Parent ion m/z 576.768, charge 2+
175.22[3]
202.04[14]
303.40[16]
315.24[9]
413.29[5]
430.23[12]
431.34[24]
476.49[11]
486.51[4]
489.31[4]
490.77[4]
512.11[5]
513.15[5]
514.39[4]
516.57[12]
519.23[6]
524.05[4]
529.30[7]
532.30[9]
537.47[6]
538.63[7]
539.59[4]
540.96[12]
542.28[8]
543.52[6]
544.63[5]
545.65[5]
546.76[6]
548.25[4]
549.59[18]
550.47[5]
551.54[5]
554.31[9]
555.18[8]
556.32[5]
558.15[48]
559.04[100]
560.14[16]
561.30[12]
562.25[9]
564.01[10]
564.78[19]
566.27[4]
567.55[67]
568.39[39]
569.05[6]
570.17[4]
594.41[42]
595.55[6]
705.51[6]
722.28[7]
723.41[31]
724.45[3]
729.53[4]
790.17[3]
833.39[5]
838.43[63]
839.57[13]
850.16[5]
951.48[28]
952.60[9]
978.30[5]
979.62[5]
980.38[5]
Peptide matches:
1) SSQQYQQQR (90%)
Mods: none
Calculated monoisotopic mass: 1151.5319 Da
Share of listed intensity explained: 32%
Bond coverage: 1 of 8
Observed mass: 1151.521 Da
Fragment annotation: 303.40 -> y2+ or b3+, 431.34 -> y3+ or b4+, 559.04 -> y4+, 560.14 -> y4+ isotope, 567.55 -> precursor-H2O++, 594.41 -> b5+, 595.55 -> b5+ isotope

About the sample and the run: Enzymatic digestion was performed using trypsin. The fragment scans are low resolution (about ±0.5 m/z).